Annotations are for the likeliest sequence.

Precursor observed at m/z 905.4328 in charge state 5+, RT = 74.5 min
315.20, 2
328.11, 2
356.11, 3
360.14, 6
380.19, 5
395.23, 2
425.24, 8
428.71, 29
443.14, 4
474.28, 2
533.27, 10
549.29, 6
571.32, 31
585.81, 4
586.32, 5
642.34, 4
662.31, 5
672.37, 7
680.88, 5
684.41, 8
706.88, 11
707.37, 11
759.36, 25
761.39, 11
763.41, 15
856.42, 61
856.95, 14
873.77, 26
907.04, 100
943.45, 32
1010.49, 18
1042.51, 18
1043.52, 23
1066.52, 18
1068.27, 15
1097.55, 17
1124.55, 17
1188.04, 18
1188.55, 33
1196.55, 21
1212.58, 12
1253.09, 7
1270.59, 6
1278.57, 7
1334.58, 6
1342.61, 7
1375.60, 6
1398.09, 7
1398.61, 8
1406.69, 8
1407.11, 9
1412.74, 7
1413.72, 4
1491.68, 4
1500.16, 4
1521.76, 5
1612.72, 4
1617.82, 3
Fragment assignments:
533.27 y5
662.31 y6
759.36 y7
380.19 y7(2+)
856.42 y8
428.71 y8(2+)
943.45 y9
1042.51 y10
585.81 y11(2+)
1412.74 y13
706.88 y13(2+)
763.41 y14(2+)
1188.55 y20(2+)
1253.09 y21(2+)
680.88 b12(2+)
1196.55 b21(2+)
1342.61 b23(2+)
672.37 b12-NH3(2+)
1188.04 b21-NH3(2+)
1398.09 b24-NH3(2+)
315.20 KVS internal
328.11 PDD internal
443.14 PDDD internal
586.32 y11(2+) M+1
707.37 y13(2+) M+1
1043.52 y10 M+1
Match: QLPVAHRPSVFQSPDDDEEEDYEQWLEIKVSPPEGAETR
Posterior probability: 0.90
Modified residues: none; Calculated monoisotopic mass: 4522.1201 Da; Mass error: +1.7 ppm; Matched intensity: 49%; Bonds covered: 14 of 38; Protein: SURP and G-patch domain-containing protein 1 (Sugp1, Q8CH02); Location: 147-185; Order not fixed by the main ion series: Q1-Q12, S13-E18, E20-D21, Y22-E23, Q24-W25, E27-I28, G35-R39

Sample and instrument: Sample: Mus musculus. Enzymatic digestion was performed using trypsin. The peptide ions were fragmented by HCD; the mass spectrometer was Q Exactive HF-X.